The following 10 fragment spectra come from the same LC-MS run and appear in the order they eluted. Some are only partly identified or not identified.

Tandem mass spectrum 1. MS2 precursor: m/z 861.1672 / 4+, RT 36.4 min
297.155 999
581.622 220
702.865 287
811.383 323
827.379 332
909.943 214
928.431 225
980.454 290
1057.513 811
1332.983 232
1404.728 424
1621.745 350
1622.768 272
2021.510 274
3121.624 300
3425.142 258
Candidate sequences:
1. KGEGTPDAATEQAAPQAPVPSEEKAGSAETESATK with an M+1 precursor (60%)
Fragment matches: b3-H2O 297.155; y16++ 811.383; b9 827.379; b10 928.431; y10 980.454; y21++ 1057.513; y16 1621.745

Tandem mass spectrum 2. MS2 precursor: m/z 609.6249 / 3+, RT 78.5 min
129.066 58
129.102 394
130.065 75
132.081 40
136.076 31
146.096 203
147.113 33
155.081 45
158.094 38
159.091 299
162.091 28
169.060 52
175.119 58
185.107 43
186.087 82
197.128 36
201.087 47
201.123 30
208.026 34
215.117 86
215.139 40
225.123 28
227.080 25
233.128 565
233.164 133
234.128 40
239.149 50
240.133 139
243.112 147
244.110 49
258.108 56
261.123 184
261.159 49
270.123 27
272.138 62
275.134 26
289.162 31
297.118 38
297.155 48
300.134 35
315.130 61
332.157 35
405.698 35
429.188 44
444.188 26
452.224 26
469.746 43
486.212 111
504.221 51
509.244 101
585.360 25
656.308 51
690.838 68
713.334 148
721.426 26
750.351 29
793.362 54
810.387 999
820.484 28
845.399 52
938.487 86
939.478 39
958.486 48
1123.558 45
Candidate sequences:
1. [Delta:H(2)C(2)]-FSWGAEGQKPGFGYGGR (85%)
Fragment matches: internal GA 129.066; imm Y 136.076; a1 146.096; internal PG 155.081; y1-NH3 158.094; imm W 159.091; y1 175.119; internal GQ 186.087; internal AE 201.087; y2-NH3 215.117; a2 233.128; b2-H2O 243.112; internal GAE 258.108; b2 261.123; y3-NH3 272.138; y3 289.162; internal EGQ-H2O 297.118; internal EGQ 315.130; y8++ 405.698; b3-H2O 429.188; internal WGAE 444.188; y4 452.224; y9++ 469.746; b4-H2O 486.212; b4 504.221; y5 509.244; y6 656.308; y14++ 690.838; y7 713.334; y8-NH3 793.362; y8 810.387; y9 938.487; y11 1123.558

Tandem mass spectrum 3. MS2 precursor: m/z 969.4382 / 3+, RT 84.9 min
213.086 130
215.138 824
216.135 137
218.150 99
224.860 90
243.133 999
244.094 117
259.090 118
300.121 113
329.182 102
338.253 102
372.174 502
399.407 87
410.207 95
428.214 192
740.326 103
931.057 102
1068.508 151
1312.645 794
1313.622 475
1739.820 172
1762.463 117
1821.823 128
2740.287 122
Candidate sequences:
1. LEEMGFQDTDPDSKPFSLQETYEAK with an M+1 precursor (85%)
2. LEEMGFQ[Deamidated]DTDPDSKPFSLQETYEAK (5%)
Either deamidation, or the instrument picked a heavier isotope.
Fragment matches (first sequence): internal DP 213.086; a2 215.138; internal SK 216.135; y2 218.150; b2 243.133; internal QD 244.094; internal EE 259.090; y3-H2O 329.182; b3 372.174; internal PDSK 428.214; y9 1068.508; y11 1312.645; y15 1739.820

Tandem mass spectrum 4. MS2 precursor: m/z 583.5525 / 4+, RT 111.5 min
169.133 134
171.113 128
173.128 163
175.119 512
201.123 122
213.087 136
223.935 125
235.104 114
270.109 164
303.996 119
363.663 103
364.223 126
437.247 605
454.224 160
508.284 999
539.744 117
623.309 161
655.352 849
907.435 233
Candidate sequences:
1. SLLHGDFHVLSSGPDLFAYVR with an M+1 precursor (90%)
Fragment matches: a2 173.128; y1 175.119; b2 201.123; internal PD 213.087; internal AY 235.104; internal GPD 270.109; y3 437.247; b8++ 454.224; b5 508.284; b6 623.309; y5 655.352; b8 907.435

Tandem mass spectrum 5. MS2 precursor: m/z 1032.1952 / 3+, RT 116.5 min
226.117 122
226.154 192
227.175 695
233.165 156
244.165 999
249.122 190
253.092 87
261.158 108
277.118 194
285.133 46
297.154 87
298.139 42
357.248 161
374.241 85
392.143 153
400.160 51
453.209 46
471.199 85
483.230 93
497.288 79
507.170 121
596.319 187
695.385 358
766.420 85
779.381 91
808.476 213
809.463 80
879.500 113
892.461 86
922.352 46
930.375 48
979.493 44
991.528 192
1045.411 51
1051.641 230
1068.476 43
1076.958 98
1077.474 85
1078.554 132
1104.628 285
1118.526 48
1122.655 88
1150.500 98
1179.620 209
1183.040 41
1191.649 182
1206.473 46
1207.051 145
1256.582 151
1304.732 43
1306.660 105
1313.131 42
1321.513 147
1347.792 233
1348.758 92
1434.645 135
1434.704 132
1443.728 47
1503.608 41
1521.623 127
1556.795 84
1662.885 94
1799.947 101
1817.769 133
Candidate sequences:
1. IIFEDDQCLAFHDISPQAPTHFLVIPK (90%)
Fragment matches: y2-H2O 226.154; b2 227.175; y2 244.165; internal PQA 297.154; y3 357.248; b3 374.241; internal FED 392.143; internal FHD 400.160; internal HDIS 453.209; internal AFHD 471.199; internal PTHF 483.230; internal HFLV 497.288; internal FEDD 507.170; internal PTHFL 596.319; internal PTHFLV 695.385; y9 1051.641; b9 1077.474; y10 1122.655; y12 1347.792; y25++ 1434.704; y16 1799.947

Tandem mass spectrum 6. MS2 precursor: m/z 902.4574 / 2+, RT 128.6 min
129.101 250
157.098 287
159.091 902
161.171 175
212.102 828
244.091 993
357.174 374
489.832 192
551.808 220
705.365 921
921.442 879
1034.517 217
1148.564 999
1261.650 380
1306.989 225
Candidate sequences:
1. ENLWLNLTDGSILCGR (90%)
Fragment matches: imm W 159.091; b2 244.091; b3 357.174; y7 705.365; y9 921.442; y10 1034.517; y11 1148.564; y12 1261.650

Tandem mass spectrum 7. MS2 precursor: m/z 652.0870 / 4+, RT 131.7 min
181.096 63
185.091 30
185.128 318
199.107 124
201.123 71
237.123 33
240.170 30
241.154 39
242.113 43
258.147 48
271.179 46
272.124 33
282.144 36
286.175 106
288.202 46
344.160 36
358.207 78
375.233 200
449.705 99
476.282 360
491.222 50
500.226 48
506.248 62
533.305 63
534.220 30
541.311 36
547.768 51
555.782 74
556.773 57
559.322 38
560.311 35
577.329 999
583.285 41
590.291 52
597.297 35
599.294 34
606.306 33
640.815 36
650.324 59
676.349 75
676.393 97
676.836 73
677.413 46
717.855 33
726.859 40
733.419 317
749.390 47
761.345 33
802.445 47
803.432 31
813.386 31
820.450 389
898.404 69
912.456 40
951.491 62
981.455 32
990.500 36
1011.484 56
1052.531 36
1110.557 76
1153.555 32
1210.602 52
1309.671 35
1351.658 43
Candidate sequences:
1. LAAPSYGDLN[Deamidated]HLVSLTMSGVTTSLR with an M+1 precursor (65%)
2. LAAPSYGDLNHLVSLTMSGVTTSLR with an M+2 precursor (25%)
Either deamidation, or the instrument picked a heavier isotope.
Fragment matches (first sequence): internal PS 185.091; b2 185.128; internal SL 201.123; internal GVT 258.147; y2-NH3 271.179; y2 288.202; y3-NH3 358.207; y3 375.233; y4 476.282; y5-H2O 559.322; y5 577.329; y6 676.393; y7 733.419; y8-H2O 802.445; y8 820.450; y9 951.491; y10 1052.531; y23++ 1210.602

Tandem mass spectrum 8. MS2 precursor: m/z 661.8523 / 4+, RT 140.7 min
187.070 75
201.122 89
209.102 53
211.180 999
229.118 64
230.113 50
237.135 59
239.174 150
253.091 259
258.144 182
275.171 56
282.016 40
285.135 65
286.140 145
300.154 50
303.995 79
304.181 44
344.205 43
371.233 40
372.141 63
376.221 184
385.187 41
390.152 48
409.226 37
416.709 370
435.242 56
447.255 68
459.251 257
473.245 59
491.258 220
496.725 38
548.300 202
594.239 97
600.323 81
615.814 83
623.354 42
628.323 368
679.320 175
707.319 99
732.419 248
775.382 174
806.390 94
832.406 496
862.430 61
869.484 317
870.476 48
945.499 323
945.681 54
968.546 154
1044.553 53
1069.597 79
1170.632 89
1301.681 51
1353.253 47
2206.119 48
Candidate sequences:
1. [Delta:H(2)C(2)]-VIHDHFGIVEGLMTTVHAITATQK (90%)
Fragment matches: internal EG 187.070; internal TV 201.122; internal HA 209.102; a2 211.180; internal VE 229.118; internal TQ 230.113; internal VH 237.135; b2 239.174; internal HD 253.091; y2-NH3 258.144; y2 275.171; internal HF 285.135; internal VEG 286.140; internal EGL 300.154; y3 376.221; internal HDH 390.152; b7++ 416.709; y8++ 435.242; y4 447.255; b8++ 473.245; b4 491.258; y5 548.300; a5 600.323; b11++ 615.814; b5 628.323; y7 732.419; b6 775.382; b7 832.406; y8 869.484; b8 945.499; y9 968.546; b9 1044.553; y10 1069.597; y11 1170.632; y12 1301.681

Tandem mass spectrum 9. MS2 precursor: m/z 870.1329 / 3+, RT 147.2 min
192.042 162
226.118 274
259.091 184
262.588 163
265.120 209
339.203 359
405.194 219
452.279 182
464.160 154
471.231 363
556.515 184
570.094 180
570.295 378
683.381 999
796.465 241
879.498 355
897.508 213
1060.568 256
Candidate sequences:
1. RAGADVIITYYTPQLLQWLKEE with an M+1 precursor (85%)
Fragment matches: internal PQ 226.118; y2-H2O 259.091; internal PQL 339.203; y3 405.194; b5 471.231; b6 570.295; b7 683.381; b8 796.465; b9-H2O 879.498; b9 897.508; b10 1060.568

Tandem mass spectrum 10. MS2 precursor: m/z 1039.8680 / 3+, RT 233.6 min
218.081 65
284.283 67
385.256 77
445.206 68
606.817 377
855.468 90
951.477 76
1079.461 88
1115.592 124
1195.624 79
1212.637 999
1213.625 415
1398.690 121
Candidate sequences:
1. GGLVGTPAPFSIDTKGAGTGGLGLTVEGPC[Carbamidomethyl]EAK with an M+3 precursor (60%)
Fragment matches: y8++ 445.206; b13 1212.637

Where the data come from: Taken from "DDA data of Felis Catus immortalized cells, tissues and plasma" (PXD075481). Organism: Felis catus. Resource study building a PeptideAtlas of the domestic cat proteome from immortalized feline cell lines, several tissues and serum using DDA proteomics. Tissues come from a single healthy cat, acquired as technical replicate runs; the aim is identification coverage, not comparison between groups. Experimental condition: material: brain tissue; health: healthy. The enzyme used for digestion was trypsin. Spectra were recorded on Q Exactive HF using HCD fragmentation.